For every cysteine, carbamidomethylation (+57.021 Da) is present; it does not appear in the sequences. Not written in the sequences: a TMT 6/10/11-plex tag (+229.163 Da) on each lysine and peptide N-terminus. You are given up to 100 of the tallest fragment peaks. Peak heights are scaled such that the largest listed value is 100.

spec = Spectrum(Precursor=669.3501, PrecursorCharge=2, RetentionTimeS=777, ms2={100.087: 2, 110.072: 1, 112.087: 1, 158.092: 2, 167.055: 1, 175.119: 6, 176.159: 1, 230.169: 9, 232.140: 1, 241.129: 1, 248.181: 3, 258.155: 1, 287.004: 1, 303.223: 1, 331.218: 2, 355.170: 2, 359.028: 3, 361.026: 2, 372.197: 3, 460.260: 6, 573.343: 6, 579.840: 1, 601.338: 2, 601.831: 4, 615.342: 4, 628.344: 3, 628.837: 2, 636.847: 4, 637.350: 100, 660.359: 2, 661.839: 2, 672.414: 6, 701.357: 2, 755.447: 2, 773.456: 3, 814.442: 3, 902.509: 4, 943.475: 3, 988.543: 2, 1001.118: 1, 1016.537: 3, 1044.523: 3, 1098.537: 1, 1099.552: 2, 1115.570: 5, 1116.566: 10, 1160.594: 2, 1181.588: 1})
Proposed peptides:
1) TEIVTENM[Oxidation]R 99%
Formula: C52[13C]4H97N14[15N]O20S
Precursor error: -0.2 ppm
Bond coverage: 8 of 8
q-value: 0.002
Matched peaks: y1 (175.119), b1 (331.218), b2 (460.260), b3 (573.343), b4 (672.414), b5 (773.456), b6 (902.509), b7 (1016.537), y1-NH3 (158.092), y2-CH4SO (258.155), y3-CH4SO (372.197), y6-CH4SO (701.357), y7-CH4SO (814.442), b5-H2O (755.447), a1 (303.223), a7 (988.543), prec-CH4SO++ (637.350), R-NH3 immonium (112.087), intact tag (230.169)

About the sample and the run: Source species: Gallus gallus. Recorded for this sample: strain: specific-pathogen-free chicken; material: bursa of Fabricius; fraction: 8. Digestion protease: trypsin. The fragmentation method was HCD, and the measurements were made on Q Exactive Plus.